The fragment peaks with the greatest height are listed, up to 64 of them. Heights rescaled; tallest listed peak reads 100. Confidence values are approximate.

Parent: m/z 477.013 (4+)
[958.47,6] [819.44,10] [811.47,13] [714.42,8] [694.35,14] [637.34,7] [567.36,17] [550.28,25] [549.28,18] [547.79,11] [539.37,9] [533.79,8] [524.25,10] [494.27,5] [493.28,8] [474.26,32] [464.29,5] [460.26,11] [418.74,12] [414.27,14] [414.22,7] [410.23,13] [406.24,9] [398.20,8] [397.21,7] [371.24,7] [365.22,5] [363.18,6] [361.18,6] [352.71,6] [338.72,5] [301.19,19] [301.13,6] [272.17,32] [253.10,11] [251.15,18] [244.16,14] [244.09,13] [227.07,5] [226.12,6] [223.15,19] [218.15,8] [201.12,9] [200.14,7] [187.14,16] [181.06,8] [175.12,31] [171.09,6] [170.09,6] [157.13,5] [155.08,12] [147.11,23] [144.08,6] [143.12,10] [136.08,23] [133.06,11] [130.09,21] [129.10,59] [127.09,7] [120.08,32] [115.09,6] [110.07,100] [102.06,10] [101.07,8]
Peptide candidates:
* TIRPVHDQFPGDKLGPK - 0.99
Calculated mass: 1904.0268 Da
Intensity explained: 54%
Bond coverage: 11 of 16
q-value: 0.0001
Source protein: Large ribosomal subunit protein mL41 (mrpl27, Q7S5W0)
Position in protein: 71-87
Precursor neutral mass: 1904.023 Da
Fragment ions: 110.07 -> immonium H | 129.10 -> y1-H2O | 120.08 -> immonium F | 474.26 -> b8 2+ | 147.11 -> y1 | 130.09 -> y1-NH3 | 301.19 -> y3 | 567.36 -> b5 | 187.14 -> a2 | 414.27 -> y4 | 244.16 -> y2 | 410.23 -> b7 2+ | 811.47 -> y8 | 244.09 -> DQ internal | 155.08 -> PG internal | 547.79 -> b9 2+ | 819.44 -> b7 | 406.24 -> y8 2+ | 539.37 -> a5 | 398.20 -> PGDK internal | 714.42 -> y7 | 101.07 -> immonium Q | 371.24 -> b3 | 127.09 -> PG-CO internal | 352.71 -> b6 2+

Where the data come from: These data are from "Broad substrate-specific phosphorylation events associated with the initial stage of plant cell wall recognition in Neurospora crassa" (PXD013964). The sample analysed here came from Neurospora crassa. The study asks how Neurospora crassa changes protein phosphorylation in the first minutes after sensing plant cell wall-related sugars. Sucrose-grown wild-type mycelium was starved briefly, then shifted for 2 min to D-galacturonic acid plus L-rhamnose, D-glucose, D-xylose, cellobiose or glucomannodextrins, or kept for 1 h without carbon, with 4 biological replicates. Global proteome and IMAC-enriched phosphoproteome were measured label-free. Experimental condition: strain: FGSC 2489; genotype: wild type; medium: Vogel's salts, pre-grown on 2% sucrose; treatment: glucomannodextrins; dose: 2 mM; time: 2 minute. The peptides come from proteins digested with trypsin. Data acquired on Q Exactive.